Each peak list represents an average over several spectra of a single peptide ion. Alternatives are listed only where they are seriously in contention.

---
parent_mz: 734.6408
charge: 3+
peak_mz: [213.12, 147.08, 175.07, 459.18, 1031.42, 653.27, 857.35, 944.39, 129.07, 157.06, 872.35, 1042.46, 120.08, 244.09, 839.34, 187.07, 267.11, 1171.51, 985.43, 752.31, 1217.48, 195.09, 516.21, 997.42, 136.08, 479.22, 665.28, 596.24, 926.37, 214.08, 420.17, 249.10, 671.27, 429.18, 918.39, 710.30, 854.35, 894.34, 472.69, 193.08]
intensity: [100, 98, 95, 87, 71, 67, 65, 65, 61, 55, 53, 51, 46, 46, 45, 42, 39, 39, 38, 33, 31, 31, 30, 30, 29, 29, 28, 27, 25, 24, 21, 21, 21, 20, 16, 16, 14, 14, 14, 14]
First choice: SSSSGQHGSGLGESSGFGHHESS
Probability correct: 0.99
Other candidates: n/a
Modifications: none; Molecular formula: C87H128N30O38; Calculated monoisotopic mass: 2200.9006 Da; Matched intensity: 80%; Bond coverage: 12 of 22; Protein: Hornerin (HRNR, Q86YZ3); Stretches of unproven order: S3-H7, G8-G10, G16-F17, H20-E21
Fragment ions: [(193.08, "y2"), (459.18, "y4"), (596.24, "y5"), (653.27, "y6"), (857.35, "y8"), (429.18, "y8++"), (944.39, "y9"), (472.69, "y9++"), (1031.42, "y10"), (516.21, "y10++"), (1217.48, "y12"), (175.07, "b2"), (671.27, "b7"), (872.35, "b10"), (985.43, "b11"), (1042.46, "b12"), (1171.51, "b13"), (839.34, "y8-H2O"), (420.17, "y8-H2O++"), (926.37, "y9-H2O"), (918.39, "y19-H2O++"), (157.06, "b2-H2O"), (244.09, "b3-H2O"), (854.35, "b10-H2O"), (147.08, "a2"), (187.07, "GE internal"), (195.09, "HG internal"), (249.10, "HE-H2O internal"), (267.11, "HE internal"), (479.22, "FGHH internal"), (120.08, "imm F")]

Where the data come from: Material from Homo sapiens was analysed. Spectra were acquired by HCD fragmentation.